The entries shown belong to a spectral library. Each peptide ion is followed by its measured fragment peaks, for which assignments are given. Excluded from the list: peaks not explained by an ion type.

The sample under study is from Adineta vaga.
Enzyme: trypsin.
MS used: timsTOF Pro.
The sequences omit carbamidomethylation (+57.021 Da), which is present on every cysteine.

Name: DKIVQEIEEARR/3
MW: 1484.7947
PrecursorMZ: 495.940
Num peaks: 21
226.117 3 b2-18
244.129 3 b2
329.225 3 a3
357.217 3 b3
402.262 3 y3
470.259 3 internal IVQE
490.262 2 precursor-17(3+)
506.765 7 y8-18(2+)
507.256 9 y8-17(2+)
514.277 2 y4-17
515.768 32 y8(2+)
531.299 3 y4
565.304 92 y9(2+)
621.845 100 y10(2+)
643.319 8 y5-17
660.343 6 y5
756.391 4 y6-17
773.428 6 y6
885.449 7 y7-17
902.460 4 y7
1030.525 2 y8
Posterior probability: 99%

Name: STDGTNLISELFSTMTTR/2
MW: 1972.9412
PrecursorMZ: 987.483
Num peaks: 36
276.167 5 y2
343.124 4 b4-18
377.216 16 y3
388.149 5 internal DGTN
444.173 14 b5-18
462.186 15 b5
508.258 22 y4
558.217 26 b6-18
576.228 31 b6
609.304 22 y5
661.316 25 a7
671.301 37 b7-18
672.286 43 b7-17
689.311 100 b7
696.335 65 y6
774.401 9 a8
784.384 23 b8-18
785.375 27 b8-17
802.395 36 b8
843.403 67 y7
871.413 5 b9-18
889.424 9 b9
893.443 4 y16(2+)
893.941 6 y16(2+) M+1
956.488 36 y8
978.476 15 precursor-18(2+)
978.971 22 precursor-17(2+)
1000.459 7 b10-18
1018.472 10 b10
1085.530 25 y9
1131.558 10 b11
1172.562 76 y10
1278.620 5 b12
1285.644 54 y11
1398.730 11 y12
1512.773 5 y13
Posterior probability: 99%

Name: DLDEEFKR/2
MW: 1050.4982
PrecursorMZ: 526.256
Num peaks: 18
286.188 2 y2-17
303.216 2 y2
344.147 5 b3
354.689 2 y5(2+)
374.124 3 internal DEE
412.204 6 y6(2+)
450.285 13 y3
468.746 8 y7(2+)
473.188 3 b4
579.329 28 y4
602.227 2 b5
690.359 9 y5-18
708.371 47 y5
805.385 11 y6-18
806.372 14 y6-17
823.395 100 y6
919.464 2 y7-17
936.486 2 y7
Posterior probability: 99%

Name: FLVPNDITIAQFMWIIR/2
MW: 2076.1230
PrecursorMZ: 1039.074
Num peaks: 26
233.165 5 a2
261.161 11 b2
327.133 12 internal PND
360.229 4 b3
401.288 7 y3
440.215 12 internal PNDI
587.369 15 y4
654.346 11 internal PNDITI
669.317 2 b6-17
686.358 6 b6
718.410 11 y5
771.443 3 a7
782.410 3 b7-17
799.436 11 b7
850.941 4 y14-17(2+)
859.460 100 y14(2+)
865.478 15 y6
882.468 3 b8-18
900.497 3 b8
908.994 21 y15(2+)
993.535 13 y7
1013.572 4 b9
1064.571 22 y8
1177.659 7 y9
1278.703 14 y10
1506.830 2 y12
Posterior probability: 99%

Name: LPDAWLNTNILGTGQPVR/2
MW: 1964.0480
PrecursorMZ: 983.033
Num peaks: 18
371.241 32 y3
397.210 42 b4
556.320 40 y5
583.285 97 b5
657.369 14 y6
668.375 21 a6
696.372 81 b6
714.390 100 y7
810.417 25 b7
827.471 56 y8
911.461 29 b8
926.491 24 y17(2+)
974.517 58 precursor-17(2+)
1054.605 25 y10
1138.589 22 b10
1155.645 23 y11
1234.645 19 b11-17
1269.688 45 y12
Posterior probability: 99%